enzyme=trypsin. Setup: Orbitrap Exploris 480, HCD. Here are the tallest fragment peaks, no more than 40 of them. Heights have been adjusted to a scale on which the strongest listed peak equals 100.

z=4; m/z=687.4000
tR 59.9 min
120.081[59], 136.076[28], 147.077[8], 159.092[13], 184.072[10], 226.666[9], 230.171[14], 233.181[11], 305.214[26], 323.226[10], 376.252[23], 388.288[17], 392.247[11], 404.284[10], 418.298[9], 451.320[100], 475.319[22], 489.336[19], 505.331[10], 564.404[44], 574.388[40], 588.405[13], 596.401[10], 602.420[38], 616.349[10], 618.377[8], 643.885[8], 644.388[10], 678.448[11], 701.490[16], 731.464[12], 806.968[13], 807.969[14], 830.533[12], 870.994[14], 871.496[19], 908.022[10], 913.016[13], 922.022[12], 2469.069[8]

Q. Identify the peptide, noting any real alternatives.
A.
  (+304.21)-ALIVEPSRELAEQTLNNIK(+304.21), probability 99%

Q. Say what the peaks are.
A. 305.214 [whole tag] | 376.252 [b1] | 451.320 [y1] | 489.336 [b2] | 564.404 [y2] | 602.420 [b3] | 678.448 [y3] | 701.490 [b4] | 806.968 [b12^2] | 830.533 [b5] | 870.994 [b13^2] | 871.496 [b13^2 M+1]